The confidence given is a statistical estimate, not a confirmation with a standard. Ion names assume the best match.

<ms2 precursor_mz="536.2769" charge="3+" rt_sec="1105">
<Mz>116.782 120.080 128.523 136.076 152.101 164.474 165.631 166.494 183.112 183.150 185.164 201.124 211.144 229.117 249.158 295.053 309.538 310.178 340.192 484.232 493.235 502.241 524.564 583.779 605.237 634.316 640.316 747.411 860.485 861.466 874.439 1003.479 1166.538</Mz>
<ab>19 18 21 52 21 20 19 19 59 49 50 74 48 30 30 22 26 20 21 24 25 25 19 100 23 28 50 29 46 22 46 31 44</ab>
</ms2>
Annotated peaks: 874.439 = y7, 1003.479 = y8, 502.241 = y8^2, 1166.538 = y9, 583.779 = y9^2, 640.316 = y10^2, 229.117 = b2, 493.235 = y8-18^2, 310.178 = b3-18, 201.124 = a2, 120.080 = imm(F), 136.076 = imm(Y)
Peptide matches: {"EVVLYEEEFKGHK": 0.90}
Mods: none | Theoretical neutral mass: 1605.8039 Da | Bonds covered: 5 of 12 | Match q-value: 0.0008 | Precursor neutral mass: 1605.809 Da | Order not shown by the fragments: E1-V2, E7-K13

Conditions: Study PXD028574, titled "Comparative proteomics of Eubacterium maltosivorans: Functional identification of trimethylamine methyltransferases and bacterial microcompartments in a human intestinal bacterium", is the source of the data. Taxon: Eubacterium maltosivorans. Conditions of this sample: material: cells; medium: basal medium with 2.5 g/L peptone and 2.5 g/L yeast extract; time: late exponential phase. Proteins were cut into peptides with trypsin. Mass spectrometer: Orbitrap Exploris 480. Fragmentation method: HCD.